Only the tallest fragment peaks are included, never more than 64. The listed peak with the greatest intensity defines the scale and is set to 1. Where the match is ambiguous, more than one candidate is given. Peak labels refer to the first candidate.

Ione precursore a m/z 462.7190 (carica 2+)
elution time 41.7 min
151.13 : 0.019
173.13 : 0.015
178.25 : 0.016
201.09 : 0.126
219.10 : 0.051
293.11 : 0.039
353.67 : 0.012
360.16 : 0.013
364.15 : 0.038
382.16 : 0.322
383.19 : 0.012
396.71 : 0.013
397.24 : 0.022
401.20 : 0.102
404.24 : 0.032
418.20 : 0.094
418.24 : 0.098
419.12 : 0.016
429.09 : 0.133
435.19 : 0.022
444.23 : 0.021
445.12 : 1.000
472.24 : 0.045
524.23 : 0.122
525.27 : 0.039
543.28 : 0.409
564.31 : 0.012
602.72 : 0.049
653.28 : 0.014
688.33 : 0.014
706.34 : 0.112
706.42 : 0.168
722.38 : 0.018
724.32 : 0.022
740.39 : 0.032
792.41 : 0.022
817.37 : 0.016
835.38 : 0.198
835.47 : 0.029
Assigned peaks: y2+ +EA (219.10), y3+ +Y (382.16), y5+ +AA (524.23), y6+ +E (653.28), y7+ +A (724.32), b4+ (401.20), b5+ +A (472.24), b6+ +A (543.28), b7+ +Y (706.34), b8+ +E (835.38), y2-H2O+ (201.09), y3-H2O+ (364.15), y4-H2O+ (435.19), b4-H2O+ (383.19), b7-H2O+ (688.33), b8-H2O+ (817.37), a2+ (173.13), internal YE (293.11)
Leading candidate: SLAEAAYEA
Probability correct: 99%
Close rivals: none in contention
Formula: C40H61N9O16 | Monoisotopic mass: 923.4236 Da | Mass error: -0.2 ppm | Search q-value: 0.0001 | Protein match: Importin subunit beta-1 (KPNB1, Q14974) | Protein positions: 476-484 | Species: Homo sapiens | Order not shown by the fragments: S1-L2

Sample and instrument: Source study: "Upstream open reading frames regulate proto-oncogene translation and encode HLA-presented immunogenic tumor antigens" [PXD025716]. The sample was obtained from Homo sapiens. Recorded for this sample: material: CD34-enriched hematopoietic progenitor cells from mobilized blood; clinical group: benign (no hematological malignancy); extract: HLA class I peptides (W6/32 immunoaffinity); method: nano-LC-MS/MS, Orbitrap Fusion Lumos, CID, positive. Protease treatment was omitted before the peptides were measured. For these spectra the fragmentation method was CID.